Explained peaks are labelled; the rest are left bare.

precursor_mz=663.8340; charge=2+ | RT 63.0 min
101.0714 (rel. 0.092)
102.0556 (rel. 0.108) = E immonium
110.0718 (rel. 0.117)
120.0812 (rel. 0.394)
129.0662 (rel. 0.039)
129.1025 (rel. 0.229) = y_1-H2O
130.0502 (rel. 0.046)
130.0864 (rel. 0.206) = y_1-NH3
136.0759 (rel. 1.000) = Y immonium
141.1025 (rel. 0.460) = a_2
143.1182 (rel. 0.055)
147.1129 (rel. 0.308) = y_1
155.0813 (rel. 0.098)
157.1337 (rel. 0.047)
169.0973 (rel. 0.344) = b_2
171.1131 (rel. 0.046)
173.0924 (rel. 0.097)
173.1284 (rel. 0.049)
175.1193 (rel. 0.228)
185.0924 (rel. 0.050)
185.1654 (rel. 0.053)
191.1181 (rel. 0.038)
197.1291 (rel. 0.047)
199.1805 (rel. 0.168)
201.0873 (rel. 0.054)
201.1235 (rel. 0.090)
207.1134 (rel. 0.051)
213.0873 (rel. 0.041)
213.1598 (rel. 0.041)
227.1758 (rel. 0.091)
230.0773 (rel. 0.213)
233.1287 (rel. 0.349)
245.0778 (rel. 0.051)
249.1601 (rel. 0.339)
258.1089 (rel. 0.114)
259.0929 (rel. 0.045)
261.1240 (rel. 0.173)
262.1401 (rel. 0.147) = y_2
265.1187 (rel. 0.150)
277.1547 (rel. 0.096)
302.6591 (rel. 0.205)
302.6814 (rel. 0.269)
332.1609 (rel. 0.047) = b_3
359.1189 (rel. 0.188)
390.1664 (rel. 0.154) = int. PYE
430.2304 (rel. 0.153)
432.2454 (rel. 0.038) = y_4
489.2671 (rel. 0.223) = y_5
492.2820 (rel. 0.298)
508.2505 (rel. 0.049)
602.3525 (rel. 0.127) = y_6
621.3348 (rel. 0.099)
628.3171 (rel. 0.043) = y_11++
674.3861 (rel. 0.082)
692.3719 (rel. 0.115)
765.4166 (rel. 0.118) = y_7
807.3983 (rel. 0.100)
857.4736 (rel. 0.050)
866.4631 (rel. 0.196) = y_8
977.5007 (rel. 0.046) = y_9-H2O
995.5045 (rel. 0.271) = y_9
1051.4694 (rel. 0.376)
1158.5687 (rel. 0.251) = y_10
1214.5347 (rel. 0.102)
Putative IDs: {"APYETYLGGLDK": 0.99}
Elemental formula: C61H91N13O20; Calculated mass: 1325.6503 Da; Error: +2.3 ppm; Cleavages seen: 10 of 11; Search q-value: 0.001; Neutral mass: 1325.653 Da

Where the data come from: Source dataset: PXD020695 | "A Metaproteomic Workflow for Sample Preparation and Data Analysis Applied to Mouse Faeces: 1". Experimental condition: organism: mouse gut metagenome; material: faeces. Digest: trypsin. How were the spectra acquired? On Q Exactive HF, using HCD.